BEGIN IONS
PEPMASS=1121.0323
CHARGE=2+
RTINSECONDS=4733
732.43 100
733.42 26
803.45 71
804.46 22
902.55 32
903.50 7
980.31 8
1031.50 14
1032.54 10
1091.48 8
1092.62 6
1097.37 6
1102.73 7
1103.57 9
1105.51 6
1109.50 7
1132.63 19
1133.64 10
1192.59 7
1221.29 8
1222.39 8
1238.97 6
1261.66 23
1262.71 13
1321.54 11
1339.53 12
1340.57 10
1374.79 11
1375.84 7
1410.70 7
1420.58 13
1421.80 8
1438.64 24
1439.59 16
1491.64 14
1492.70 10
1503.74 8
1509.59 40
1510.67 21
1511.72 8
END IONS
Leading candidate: VSDSAYDELETEVAPFLEAR
Match probability: 0.90
Modified residues: none
Elemental formula: C98H149N23O37
Calculated mass: 2240.0485 Da
Error: +0.7 ppm
Protein: AAA family ATPase (FQA18_00705, A0A558GFI9)
Location: 176-195
Organism: Haloferax volcanii
Neutral mass: 2240.050 Da
Labelled peaks: 732.43 y6 | 733.42 y6 isotope | 803.45 y7 | 804.46 y7 isotope | 902.55 y8 | 903.50 y8 isotope | 980.31 b9 | 1031.50 y9 | 1032.54 y9 isotope | 1091.48 b10-18 | 1092.62 b10-18 isotope | 1109.50 b10 | 1132.63 y10 | 1133.64 y10 isotope | 1192.59 b11-18 | 1261.66 y11 | 1262.71 y11 isotope | 1321.54 b12-18 | 1339.53 b12 | 1340.57 b12 isotope | 1374.79 y12 | 1375.84 y12 isotope | 1410.70 a13 | 1420.58 b13-18 | 1438.64 b13 | 1439.59 b13 isotope | 1491.64 b14-18 | 1492.70 b14-18 isotope | 1503.74 y13 | 1509.59 b14 | 1510.67 b14 isotope

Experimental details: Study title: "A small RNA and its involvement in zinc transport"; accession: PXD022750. Sample: Haloferax volcanii. Recorded for this sample: strain: H66; genotype: wild type; material: cells; extract: cytosolic fraction; medium: Hv-Ca medium with uracil; time: exponential phase (OD650 0.6-0.74). Enzyme: trypsin. Peptides were fragmented with CID and the spectra were recorded on LTQ Orbitrap Velos. Fragment masses are of low resolution, good to about 0.5 m/z.